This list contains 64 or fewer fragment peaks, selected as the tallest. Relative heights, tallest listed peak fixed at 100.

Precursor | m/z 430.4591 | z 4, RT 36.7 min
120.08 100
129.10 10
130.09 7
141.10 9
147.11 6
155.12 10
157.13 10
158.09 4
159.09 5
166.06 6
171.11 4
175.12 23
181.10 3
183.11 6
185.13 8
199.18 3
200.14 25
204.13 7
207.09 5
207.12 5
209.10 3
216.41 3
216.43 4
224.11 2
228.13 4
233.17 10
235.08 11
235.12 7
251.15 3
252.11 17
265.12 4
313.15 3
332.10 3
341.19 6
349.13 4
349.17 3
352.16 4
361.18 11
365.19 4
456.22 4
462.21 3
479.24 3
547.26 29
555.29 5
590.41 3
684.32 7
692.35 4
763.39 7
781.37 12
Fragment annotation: y1 175.12 | y3 361.18 | y3++ 181.10 | y4 547.26 | y5 684.32 | y6 781.37 | y1-NH3 158.09 | a2 233.17 | LN-CO internal 200.14 | PH-CO internal 207.12 | NH-CO internal 224.11 | LN internal 228.13 | PH internal 235.12 | NH internal 252.11 | NPT internal 313.15 | LNH internal 365.19 | LNHN internal 479.24 | immonium F 120.08 | immonium W 159.09
Proposed peptide: FLNHNPTNPHWADR (confidence 0.90)
Modified residues: none
Molecular formula: C77H107N25O21
Share of listed intensity explained: 62%
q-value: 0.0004
Protein: Transketolase (tktA, B4EUH6)
Protein positions: 44-57
Organism: Proteus mirabilis
Neutral mass: 1717.807 Da
Termini: one end was not made by the enzyme
Residues the ladder does not order: F1-N8, A12-D13

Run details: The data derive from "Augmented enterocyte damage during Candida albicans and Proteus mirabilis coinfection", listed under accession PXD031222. The study's record names Candida albicans and Proteus mirabilis HI4320. Conditions of this sample: strain: HI4320; medium: KBM cell culture medium; treatment: none (unconditioned medium); time: 5 h. The proteins were cleaved with trypsin. Tandem mass spectra were obtained on Q Exactive HF.